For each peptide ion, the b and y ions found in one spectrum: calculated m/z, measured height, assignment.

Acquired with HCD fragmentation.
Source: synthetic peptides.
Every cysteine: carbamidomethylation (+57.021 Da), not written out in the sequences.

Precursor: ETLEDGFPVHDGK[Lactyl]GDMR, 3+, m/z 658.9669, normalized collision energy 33
175.119	12	y1
231.098	17	b2
306.159	100	y2
344.182	3	b3
478.208	10	y4
494.219	62	y8++
543.753	6	y9++
592.280	85	y10++
665.814	11	y11++
678.324	3	y5
694.325	22	y12++
735.345	43	y6
751.838	30	y13++
816.360	21	y14++
850.372	46	y7
872.902	10	y15++
987.431	54	y8
1086.500	15	y9
1183.552	55	y10

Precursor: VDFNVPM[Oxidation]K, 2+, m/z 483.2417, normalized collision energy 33
147.113	17	y1
215.103	21	b2
294.148	8	y2
362.171	2	b3
391.201	100	y3
476.214	5	b4
490.269	11	y4
604.312	9	y5
751.381	14	y6
866.408	15	y7

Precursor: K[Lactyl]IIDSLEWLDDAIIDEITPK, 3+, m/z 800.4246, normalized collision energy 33
147.113	67	y1
314.207	100	b2
427.292	25	b3
542.318	84	b4
629.350	97	b5
742.435	43	b6
871.477	23	b7
1043.533	91	y18++
1078.554	42	b18++

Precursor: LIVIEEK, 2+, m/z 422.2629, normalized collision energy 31
147.113	8	y1
227.175	31	b2
259.645	1	y4++
276.155	23	y2
309.179	1	y5++
326.244	5	b3
365.721	1	y6++
405.198	17	y3
518.282	23	y4
617.350	100	y5
730.435	19	y6

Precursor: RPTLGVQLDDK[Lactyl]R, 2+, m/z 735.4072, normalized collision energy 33
175.119	27	y1
375.235	100	y2
490.262	19	y3
605.289	3	y4
624.383	3	b6
752.441	3	b7
865.525	3	b8
980.552	22	b9
1002.521	6	y8
1095.579	70	b10
1295.695	3	b11
1313.706	17	y11